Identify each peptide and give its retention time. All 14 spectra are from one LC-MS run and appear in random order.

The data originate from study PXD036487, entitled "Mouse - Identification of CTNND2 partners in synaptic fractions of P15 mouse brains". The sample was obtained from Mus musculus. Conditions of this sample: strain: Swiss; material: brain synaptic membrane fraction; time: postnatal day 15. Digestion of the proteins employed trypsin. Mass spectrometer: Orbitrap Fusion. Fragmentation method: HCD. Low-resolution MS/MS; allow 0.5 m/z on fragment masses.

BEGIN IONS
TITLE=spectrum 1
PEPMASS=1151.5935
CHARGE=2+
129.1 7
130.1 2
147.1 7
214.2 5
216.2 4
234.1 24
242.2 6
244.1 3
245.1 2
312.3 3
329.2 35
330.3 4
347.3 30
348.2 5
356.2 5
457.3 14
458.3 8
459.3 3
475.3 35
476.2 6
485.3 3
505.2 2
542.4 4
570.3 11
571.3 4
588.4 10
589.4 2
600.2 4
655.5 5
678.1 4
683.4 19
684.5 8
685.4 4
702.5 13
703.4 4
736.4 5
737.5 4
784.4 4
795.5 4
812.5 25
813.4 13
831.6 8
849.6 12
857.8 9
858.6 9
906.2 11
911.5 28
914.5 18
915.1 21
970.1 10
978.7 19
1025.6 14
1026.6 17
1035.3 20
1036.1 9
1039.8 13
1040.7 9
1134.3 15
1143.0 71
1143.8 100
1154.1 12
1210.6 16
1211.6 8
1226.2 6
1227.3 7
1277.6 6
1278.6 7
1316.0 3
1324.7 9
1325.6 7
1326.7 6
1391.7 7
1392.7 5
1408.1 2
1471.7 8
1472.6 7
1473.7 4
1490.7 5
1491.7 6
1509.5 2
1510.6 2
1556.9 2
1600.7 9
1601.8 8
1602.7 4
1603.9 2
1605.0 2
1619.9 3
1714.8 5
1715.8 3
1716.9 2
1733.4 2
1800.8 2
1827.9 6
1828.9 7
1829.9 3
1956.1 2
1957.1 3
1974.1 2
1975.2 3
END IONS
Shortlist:
1) RGDQILEVNGQNFENIQLSK - 99%
Assignments: 1143.0 prec-H2O++; 329.2 b3; 475.3 y4; 347.3 y3; 911.5 b8; 812.5 b7; 234.1 y2; 1035.3 b18++; 683.4 b6; 914.5 b16++ or y16-H2O++; 1210.6 b11; 457.3 b4; 1025.6 b9; 702.5 y6; 813.4 b7 isotope; 570.3 b5; 588.4 y5; 1600.7 b14; 1324.7 b12; 831.6 y7; 1471.7 b13; 1211.6 b11 isotope; 1472.6 b13 isotope; 1325.6 b12 isotope; 1391.7 y12; 147.1 y1; 476.2 y4 isotope; 1827.9 b16; 1277.6 y11; 1714.8 b15; 655.5 a6; 1392.7 y12 isotope; 1490.7 y13; 214.2 b2; 703.4 y6 isotope; 784.4 a7; 216.2 y2-H2O; 571.3 b5 isotope; 542.4 a5; 795.5 b7-NH3; 1619.9 y14; 1975.2 y17 isotope; 589.4 y5 isotope; 1974.1 y17
tR = 64.1 min

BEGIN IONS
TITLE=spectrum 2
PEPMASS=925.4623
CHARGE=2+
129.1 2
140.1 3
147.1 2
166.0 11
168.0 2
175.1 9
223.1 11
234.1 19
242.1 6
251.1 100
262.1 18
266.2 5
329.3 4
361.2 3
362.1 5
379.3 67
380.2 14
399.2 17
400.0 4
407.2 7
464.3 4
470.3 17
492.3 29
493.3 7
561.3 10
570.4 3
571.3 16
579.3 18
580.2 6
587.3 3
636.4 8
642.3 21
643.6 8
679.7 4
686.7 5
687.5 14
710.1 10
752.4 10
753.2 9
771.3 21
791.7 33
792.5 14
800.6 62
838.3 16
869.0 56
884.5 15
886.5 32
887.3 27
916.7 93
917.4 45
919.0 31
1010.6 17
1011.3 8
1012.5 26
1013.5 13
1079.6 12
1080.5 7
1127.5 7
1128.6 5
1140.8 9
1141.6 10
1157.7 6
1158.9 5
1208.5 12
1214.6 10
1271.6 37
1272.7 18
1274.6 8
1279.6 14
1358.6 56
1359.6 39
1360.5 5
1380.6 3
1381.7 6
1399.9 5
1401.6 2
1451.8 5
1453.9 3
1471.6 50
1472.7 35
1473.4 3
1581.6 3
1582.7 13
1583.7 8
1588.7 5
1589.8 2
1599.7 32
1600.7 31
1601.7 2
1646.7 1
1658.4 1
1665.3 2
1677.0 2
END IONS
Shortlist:
1) LHQLSGSDQLEATAHSR - 99%
Assignments: 251.1 b2; 916.7 prec-H2O++; 379.3 b3; 800.6 y15++; 1358.6 y13; 869.0 y16++; 1471.6 y14; 1359.6 y13 isotope; 1271.6 y12; 1472.7 y14 isotope; 1599.7 y15; 1600.7 y15 isotope; 492.3 b4; 1012.5 y9; 642.3 y6; 771.3 y7; 234.1 b2-NH3; 579.3 b5; 262.1 y2; 1272.7 y12 isotope; 470.3 y4; 399.2 y3; 838.3 b8; 571.3 y5; 884.5 y8; 380.2 b3 isotope; 1279.6 b12; 1013.5 y9 isotope; 1582.7 y15-NH3; 1208.5 b11; 1079.6 b10; 223.1 a2; 1214.6 y11; 561.3 b5-H2O; 175.1 y1; 636.4 b6; 1583.7 y15-NH3 isotope; 1080.5 b10 isotope; 493.3 b4 isotope; 1127.5 y10; 580.2 b5 isotope; 1128.6 y10 isotope; 1451.8 b14; 362.1 b3-NH3; 1588.7 b15; 400.0 y3 isotope; 464.3 a4; 1380.6 b13; 361.2 b3-H2O; 1589.8 b15 isotope
tR = 25.5 min

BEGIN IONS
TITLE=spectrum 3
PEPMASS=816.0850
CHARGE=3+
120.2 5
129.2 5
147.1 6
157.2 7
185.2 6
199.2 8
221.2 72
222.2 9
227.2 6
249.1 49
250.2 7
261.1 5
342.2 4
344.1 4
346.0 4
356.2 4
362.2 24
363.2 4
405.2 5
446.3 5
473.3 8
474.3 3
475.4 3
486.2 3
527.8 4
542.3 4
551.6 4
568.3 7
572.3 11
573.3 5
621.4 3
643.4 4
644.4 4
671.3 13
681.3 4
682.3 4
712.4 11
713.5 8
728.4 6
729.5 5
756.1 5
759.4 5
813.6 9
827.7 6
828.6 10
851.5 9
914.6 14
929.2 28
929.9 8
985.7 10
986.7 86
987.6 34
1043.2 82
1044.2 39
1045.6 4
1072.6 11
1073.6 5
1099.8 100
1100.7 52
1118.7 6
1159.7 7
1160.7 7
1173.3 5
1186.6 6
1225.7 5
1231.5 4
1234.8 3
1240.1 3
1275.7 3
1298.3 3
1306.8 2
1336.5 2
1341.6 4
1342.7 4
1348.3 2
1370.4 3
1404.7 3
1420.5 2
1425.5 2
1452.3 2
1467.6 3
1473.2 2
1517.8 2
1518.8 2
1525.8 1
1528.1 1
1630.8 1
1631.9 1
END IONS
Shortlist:
1) TFLLDSDYERIELGLLYEEK - 99%
Assignments: 1099.8 y18++; 986.7 y16++; 1043.2 y17++; 221.2 a2; 249.1 b2; 929.2 y15++; 362.2 b3; 572.3 b5-H2O; 851.5 y7; 568.3 y4; 147.1 y1; 1173.3 y19++; 573.3 b5-H2O isotope; 120.2 Imm-F; 405.2 y3; 344.1 b3-H2O; 681.3 y5; 363.2 b3 isotope; 475.4 b4
tR = 111.6 min

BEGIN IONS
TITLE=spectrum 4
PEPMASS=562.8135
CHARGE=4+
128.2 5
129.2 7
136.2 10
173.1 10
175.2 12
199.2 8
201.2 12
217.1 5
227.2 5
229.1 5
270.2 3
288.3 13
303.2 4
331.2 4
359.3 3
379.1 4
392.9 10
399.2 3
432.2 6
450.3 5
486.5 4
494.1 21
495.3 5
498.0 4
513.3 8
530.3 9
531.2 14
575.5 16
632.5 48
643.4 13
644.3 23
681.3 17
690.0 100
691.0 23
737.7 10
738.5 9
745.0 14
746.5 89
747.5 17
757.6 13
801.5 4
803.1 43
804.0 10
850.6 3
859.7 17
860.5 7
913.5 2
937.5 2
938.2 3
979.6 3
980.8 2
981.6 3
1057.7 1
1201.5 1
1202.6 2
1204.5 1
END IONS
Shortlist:
1) VTSSGVLLLDNYSDRIQVLR - 99%
Assignments: 690.0 y11++; 746.5 y12++; 632.5 y10++; 803.1 y13++; 644.3 b7; 681.3 y11-H2O++ or y11-NH3++; 859.7 y14++; 575.5 y9++; 531.2 b6; 288.3 y2 or b3; 757.6 b8; 175.2 y1; 201.2 b2; 737.7 y12-H2O++; 136.2 Imm-Y; 173.1 a2; 392.9 y6++; 513.3 b6-H2O; 432.2 b5; 450.3 y7++; 498.0 y12+++; 850.6 y14-H2O++; 937.5 y16++
tR = 77.1 min

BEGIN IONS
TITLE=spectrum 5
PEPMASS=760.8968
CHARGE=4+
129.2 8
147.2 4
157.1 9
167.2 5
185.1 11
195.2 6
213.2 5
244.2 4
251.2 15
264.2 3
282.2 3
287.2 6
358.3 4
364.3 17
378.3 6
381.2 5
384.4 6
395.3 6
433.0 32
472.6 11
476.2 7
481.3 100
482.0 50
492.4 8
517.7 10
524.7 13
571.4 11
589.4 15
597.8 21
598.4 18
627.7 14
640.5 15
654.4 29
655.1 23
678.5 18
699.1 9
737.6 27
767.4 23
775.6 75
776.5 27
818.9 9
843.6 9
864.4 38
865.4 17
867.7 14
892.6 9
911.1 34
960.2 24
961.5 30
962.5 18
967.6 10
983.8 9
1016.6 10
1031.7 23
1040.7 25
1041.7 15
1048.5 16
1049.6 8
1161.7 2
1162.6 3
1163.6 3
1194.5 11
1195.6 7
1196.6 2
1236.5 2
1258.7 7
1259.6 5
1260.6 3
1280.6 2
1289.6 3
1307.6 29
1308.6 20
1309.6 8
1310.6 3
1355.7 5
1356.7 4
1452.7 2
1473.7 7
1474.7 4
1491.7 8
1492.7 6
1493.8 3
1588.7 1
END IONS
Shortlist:
1) VKEVHDELEDLPSPPPPLSPPPTTSPHK - 99%
Assignments: 481.3 y9++; 775.6 y15++; 864.4 y8; 433.0 y8++; 961.5 y9; 654.4 b11++; 1307.6 b11; 1040.7 b19++; 1031.7 b19-H2O++; 767.4 y7; 597.8 b10++; 1308.6 b11 isotope; 678.5 y13++; 962.5 y9 isotope; 865.4 y8 isotope; 1048.5 y10; 867.7 y17++; 1194.5 b10; 517.7 y15+++; 843.6 b15++; 818.9 y16++; 1049.6 y10 isotope; 129.2 y1-H2O; 1491.7 b13; 1258.7 y12; 1195.6 b10 isotope; 1473.7 b13-H2O; 384.4 y7++; 1492.7 b13 isotope; 1355.7 y13; 1259.6 y12 isotope; 381.2 y3; 147.2 y1; 1356.7 y13 isotope; 1289.6 b11-H2O; 1452.7 y14; 1161.7 y11; 1588.7 b14
tR = 55.1 min

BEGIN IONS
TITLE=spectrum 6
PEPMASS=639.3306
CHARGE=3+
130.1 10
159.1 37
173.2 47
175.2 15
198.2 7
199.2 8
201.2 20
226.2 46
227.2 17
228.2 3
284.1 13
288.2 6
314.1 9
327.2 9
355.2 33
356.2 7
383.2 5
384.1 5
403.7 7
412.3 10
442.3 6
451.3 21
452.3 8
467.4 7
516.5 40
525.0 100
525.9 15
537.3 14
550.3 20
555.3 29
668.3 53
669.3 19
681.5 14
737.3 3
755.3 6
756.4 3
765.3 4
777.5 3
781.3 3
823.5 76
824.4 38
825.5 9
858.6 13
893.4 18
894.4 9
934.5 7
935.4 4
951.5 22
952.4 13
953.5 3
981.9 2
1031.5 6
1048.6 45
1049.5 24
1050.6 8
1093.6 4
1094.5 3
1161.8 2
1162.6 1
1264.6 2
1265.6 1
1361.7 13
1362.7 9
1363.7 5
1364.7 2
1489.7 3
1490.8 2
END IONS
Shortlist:
1) SLPEGAPCLPQWSVYIR - 99%
Assignments: 525.0 y8++; 823.5 y6; 173.2 a2; 226.2 y3++; 1048.6 y8; 824.4 y6 isotope; 159.1 Imm-W; 555.3 b6; 1049.5 y8 isotope; 951.5 y7; 451.3 y3; 550.3 y4; 201.2 b2; 175.2 y1; 681.5 y11++; 537.3 b6-H2O; 1361.7 y11; 858.6 y15++; 952.4 y7 isotope; 412.3 y6++; 1362.7 y11 isotope; 452.3 y3 isotope; 934.5 y7-NH3; 288.2 y2; 755.3 b8; 1031.5 y8-NH3; 935.4 y7-NH3 isotope; 1093.6 b11; 756.4 b8 isotope; 1094.5 b11 isotope; 737.3 b8-H2O; 1489.7 y13; 1161.8 y9; 1490.8 y13 isotope; 1264.6 y10; 1265.6 y10 isotope; 1162.6 y9 isotope
tR = 92.1 min

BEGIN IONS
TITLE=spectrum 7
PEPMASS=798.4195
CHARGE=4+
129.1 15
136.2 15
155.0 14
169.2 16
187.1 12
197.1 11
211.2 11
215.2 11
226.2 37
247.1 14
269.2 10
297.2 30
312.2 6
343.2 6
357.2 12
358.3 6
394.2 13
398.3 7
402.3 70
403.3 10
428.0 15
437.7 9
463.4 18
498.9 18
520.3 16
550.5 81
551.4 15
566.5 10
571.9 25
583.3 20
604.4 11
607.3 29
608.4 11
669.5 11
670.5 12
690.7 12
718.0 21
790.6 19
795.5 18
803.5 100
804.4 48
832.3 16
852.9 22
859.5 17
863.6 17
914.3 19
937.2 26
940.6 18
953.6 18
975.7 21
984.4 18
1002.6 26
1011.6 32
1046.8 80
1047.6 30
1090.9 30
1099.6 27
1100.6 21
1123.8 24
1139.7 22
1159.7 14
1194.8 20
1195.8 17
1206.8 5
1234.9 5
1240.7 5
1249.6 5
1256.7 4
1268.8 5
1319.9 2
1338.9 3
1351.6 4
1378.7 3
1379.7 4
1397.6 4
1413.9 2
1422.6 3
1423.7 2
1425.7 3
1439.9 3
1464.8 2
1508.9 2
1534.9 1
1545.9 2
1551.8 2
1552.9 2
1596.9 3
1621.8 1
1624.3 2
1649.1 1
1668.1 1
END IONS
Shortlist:
1) FVFFEKELVKEPLGNDGAAPGAAPVSGSAASK - 99%
Assignments: 803.5 y9; 550.5 y13++; 1046.8 b19++; 402.3 y9++; 804.4 y9 isotope; 607.3 y7; 1099.6 y13; 1002.6 y12; 1123.8 b21++ or y25-H2O++; 1139.7 b9; 718.0 y24+++; 1100.6 y13 isotope; 975.7 b17++; 1194.8 b23++; 953.6 y22-H2O++; 463.4 y5; 520.3 y6; 129.1 y1-H2O; 247.1 b2; 394.2 b3; 670.5 b5; 608.4 y7 isotope; 1379.7 b11-NH3; 1378.7 b11-H2O; 1413.9 y17
tR = 68.0 min

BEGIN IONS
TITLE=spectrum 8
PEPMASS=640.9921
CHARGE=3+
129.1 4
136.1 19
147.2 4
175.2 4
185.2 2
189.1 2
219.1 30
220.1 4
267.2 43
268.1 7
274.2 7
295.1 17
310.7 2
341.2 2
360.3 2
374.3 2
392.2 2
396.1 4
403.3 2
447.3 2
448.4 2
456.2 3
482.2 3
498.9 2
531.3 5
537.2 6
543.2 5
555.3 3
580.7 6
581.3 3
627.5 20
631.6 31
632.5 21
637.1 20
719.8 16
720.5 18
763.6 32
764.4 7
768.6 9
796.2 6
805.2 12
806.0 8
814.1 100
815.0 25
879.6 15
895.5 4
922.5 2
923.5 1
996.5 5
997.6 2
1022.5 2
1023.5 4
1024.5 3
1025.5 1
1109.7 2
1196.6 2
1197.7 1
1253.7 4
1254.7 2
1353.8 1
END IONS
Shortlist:
1) YMTSGQGSLTLNHKEVR - 99%
Assignments: 814.1 y15++; 267.2 a2; 763.6 y14++; 627.5 y11++ or b12++; 136.1 Imm-Y; 295.1 b2; 719.8 y13++; 879.6 y16++; 805.2 y15-H2O++; 274.2 y2; 543.2 y15+++; 531.3 y4; 996.5 y8; 175.2 y1; 396.1 b3; 895.5 y7; 555.3 y9++; 403.3 y3; 498.9 y8++; 997.6 y8 isotope; 1109.7 y9; 1196.6 y10; 1197.7 y10 isotope
tR = 26.2 min

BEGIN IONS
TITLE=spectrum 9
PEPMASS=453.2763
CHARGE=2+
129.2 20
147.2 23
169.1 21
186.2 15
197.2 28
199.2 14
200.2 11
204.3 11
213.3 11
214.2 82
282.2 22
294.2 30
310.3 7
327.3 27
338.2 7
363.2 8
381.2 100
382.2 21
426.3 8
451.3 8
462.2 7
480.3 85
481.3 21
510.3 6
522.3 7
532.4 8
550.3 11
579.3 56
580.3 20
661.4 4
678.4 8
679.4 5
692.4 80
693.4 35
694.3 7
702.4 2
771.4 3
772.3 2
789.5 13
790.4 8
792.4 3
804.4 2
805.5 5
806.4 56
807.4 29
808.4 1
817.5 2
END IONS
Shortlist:
1) VNLVVSFK - 99%
Assignments: 381.2 y3; 480.3 y4; 214.2 b2; 692.4 y6; 806.4 y7; 579.3 y5; 693.4 y6 isotope; 294.2 y2; 807.4 y7 isotope; 197.2 b2-NH3; 327.3 b3; 147.2 y1; 481.3 y4 isotope; 382.2 y3 isotope; 129.2 y1-H2O; 580.3 y5 isotope; 186.2 a2; 789.5 y7-NH3; 426.3 b4; 790.4 y7-NH3 isotope; 363.2 y3-H2O; 310.3 b3-NH3; 462.2 y4-H2O
tR = 53.9 min

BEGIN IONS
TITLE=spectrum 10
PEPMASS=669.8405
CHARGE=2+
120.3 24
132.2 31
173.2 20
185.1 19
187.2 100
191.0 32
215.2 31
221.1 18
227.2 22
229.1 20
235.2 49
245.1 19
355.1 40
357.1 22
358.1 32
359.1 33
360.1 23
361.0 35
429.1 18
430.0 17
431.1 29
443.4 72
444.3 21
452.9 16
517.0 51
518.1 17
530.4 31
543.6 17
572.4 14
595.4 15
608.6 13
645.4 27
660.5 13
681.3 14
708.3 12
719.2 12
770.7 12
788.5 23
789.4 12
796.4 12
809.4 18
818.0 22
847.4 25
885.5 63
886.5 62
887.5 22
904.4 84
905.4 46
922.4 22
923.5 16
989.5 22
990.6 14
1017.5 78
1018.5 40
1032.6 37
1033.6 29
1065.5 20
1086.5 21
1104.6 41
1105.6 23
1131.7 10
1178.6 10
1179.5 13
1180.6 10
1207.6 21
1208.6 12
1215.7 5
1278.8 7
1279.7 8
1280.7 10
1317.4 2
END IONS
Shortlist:
1) RFLLDSDGLSCL - 99%
Assignments: 904.4 b8; 1017.5 b9; 235.2 y2; 905.4 b8 isotope; 1104.6 b10; 1018.5 b9 isotope; 530.4 b4; 132.2 y1; 645.4 b5; 847.4 b7; 1105.6 b10 isotope; 989.5 a9; 922.4 y9; 1207.6 b11; 1086.5 b10-H2O; 809.4 y8; 923.5 y9 isotope; 1208.6 b11 isotope
tR = 88.7 min

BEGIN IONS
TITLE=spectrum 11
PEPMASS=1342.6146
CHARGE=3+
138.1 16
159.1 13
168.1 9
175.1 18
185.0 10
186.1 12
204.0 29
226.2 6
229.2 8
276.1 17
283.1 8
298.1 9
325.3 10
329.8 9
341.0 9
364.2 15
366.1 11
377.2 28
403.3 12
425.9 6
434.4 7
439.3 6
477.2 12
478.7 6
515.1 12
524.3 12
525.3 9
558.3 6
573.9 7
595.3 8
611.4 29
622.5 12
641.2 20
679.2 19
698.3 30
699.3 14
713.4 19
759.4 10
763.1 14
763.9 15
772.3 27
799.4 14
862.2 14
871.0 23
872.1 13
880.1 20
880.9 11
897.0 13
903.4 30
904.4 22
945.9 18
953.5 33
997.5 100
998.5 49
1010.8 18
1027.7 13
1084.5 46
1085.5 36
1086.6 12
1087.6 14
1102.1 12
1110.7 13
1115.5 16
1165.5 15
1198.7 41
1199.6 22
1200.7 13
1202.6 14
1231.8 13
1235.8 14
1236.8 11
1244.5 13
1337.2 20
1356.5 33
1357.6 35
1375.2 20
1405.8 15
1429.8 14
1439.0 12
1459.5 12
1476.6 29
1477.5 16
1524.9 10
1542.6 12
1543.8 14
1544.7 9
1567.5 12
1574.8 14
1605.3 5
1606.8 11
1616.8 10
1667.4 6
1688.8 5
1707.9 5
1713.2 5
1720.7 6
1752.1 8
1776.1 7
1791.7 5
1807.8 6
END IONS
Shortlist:
1) DSLWNRMPDQISVSEFIAETTEDYNSPTTSSFTTR - 99%
Assignments: 997.5 y9; 998.5 y9 isotope; 1084.5 y10; 1198.7 y11; 1085.5 y10 isotope; 1357.6 b11 isotope; 953.5 b16++; 1356.5 b11; 903.4 b7; 698.3 y6; 611.4 y5; 1476.6 y13; 377.2 y3; 772.3 b6; 1199.6 y11 isotope; 904.4 b7 isotope; 880.1 b15++; 175.1 y1; 276.1 y2; 1477.5 y13 isotope; 1115.5 b9; 1405.8 b24-H2O++; 699.3 y6 isotope; 799.4 y7; 159.1 Imm-W; 1542.6 b13; 622.5 b10++; 524.3 y4; 185.0 b2-H2O; 298.1 b3-H2O; 1752.1 b31++; 558.3 b9++; 1807.8 y16; 1605.3 b28-H2O++; 1688.8 y15-H2O
tR = 112.0 min

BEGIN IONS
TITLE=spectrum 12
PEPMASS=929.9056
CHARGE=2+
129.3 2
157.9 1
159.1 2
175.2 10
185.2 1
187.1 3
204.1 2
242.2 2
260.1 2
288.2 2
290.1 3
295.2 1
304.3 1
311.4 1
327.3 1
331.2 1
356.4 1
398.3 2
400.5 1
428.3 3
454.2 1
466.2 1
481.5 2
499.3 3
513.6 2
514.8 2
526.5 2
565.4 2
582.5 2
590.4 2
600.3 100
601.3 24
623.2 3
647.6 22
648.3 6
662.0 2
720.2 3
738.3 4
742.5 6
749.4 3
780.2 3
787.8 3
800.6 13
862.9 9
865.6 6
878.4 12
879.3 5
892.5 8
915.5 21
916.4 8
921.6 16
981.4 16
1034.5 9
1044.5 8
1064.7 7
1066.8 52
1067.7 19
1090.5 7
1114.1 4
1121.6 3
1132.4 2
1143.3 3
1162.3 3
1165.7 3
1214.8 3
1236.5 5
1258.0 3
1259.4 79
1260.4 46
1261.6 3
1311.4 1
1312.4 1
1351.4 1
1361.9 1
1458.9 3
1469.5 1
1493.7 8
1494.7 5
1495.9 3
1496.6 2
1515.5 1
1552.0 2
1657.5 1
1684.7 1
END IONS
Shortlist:
1) MYGRDNEDYDPQTVR - 99%
Assignments: 600.3 y5; 1259.4 b10; 1260.4 b10 isotope; 601.3 y5 isotope; 981.4 b8; 878.4 y7; 175.2 y1; 879.3 y7 isotope; 1236.5 y10; 623.2 b5; 720.2 b6-NH3; 1684.7 b14
tR = 29.8 min

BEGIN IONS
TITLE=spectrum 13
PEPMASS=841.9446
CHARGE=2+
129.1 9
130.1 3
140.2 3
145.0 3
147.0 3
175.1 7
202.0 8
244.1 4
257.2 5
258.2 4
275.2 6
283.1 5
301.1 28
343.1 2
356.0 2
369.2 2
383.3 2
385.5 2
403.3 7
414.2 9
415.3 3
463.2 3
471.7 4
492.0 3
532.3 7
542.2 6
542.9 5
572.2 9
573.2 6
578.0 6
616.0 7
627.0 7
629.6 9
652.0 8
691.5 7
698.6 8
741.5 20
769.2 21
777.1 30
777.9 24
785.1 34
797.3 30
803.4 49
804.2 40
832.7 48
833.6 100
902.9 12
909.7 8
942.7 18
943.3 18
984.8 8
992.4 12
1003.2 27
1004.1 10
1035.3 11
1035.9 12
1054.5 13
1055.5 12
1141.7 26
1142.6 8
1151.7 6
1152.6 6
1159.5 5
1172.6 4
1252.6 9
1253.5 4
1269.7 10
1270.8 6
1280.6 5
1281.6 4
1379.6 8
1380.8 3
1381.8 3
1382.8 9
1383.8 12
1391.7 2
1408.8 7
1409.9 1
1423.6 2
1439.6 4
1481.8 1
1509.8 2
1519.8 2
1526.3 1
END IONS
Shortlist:
1) NSVLQSGLSHQEKQK - 99%
Assignments: 832.7 prec-H2O++; 785.1 y14++; 797.3 y6; 301.1 b3; 1141.7 y10; 769.2 b14++; 741.5 y13++; 1054.5 y9; 1269.7 y11; 129.1 y1-H2O; 414.2 b4; 1382.8 y12; 1252.6 y11-NH3 or a12; 629.6 b6; 1142.6 y10 isotope; 202.0 b2; 403.3 y3; 1408.8 b13; 532.3 y4; 1270.8 y11 isotope; 542.2 b5; 275.2 y2; 1151.7 b11; 283.1 b3-H2O; 257.2 y2-H2O; 1280.6 b12; 1281.6 b12 isotope; 415.3 b4 isotope; 147.0 y1; 1391.7 b13-NH3; 1519.8 b14-NH3; 1409.9 b13 isotope
tR = 20.0 min

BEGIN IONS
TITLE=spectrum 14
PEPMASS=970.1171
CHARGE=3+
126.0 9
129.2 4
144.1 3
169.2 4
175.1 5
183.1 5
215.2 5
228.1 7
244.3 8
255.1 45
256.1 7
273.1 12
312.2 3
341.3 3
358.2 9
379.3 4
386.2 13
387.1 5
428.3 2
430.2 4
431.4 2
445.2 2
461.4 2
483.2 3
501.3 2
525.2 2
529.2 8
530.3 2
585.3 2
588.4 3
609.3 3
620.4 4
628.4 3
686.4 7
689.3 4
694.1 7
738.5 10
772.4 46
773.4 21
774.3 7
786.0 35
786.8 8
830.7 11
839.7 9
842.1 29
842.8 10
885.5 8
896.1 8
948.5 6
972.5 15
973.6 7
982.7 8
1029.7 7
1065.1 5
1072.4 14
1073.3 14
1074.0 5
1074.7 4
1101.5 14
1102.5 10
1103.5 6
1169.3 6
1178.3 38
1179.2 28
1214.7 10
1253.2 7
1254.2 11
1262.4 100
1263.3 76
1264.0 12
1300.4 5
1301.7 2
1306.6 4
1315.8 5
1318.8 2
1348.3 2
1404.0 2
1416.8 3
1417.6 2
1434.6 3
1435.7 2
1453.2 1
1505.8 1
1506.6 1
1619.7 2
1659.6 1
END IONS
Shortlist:
1) (ac)-TEIPAPLSYFQNAQMSEDSHSSSAIR - 99%
Assignments: 1262.4 y23++; 255.1 b2-H2O; 1178.3 y21++; 786.0 y21+++; 842.1 y23+++; 1073.3 y19++; 386.2 b3; 273.1 b2; 358.2 a3; 1029.7 y18++; 175.1 y1; 387.1 b3 isotope; 620.4 y6; 1306.6 y12; 379.3 y7++; 483.2 b4; 341.3 y3-H2O; 144.1 b1; 588.4 y11++; 1434.6 y13; 1318.8 y24++; 1435.7 y13 isotope; 1619.7 y15; 1505.8 y14; 1506.6 y14 isotope
tR = 95.0 min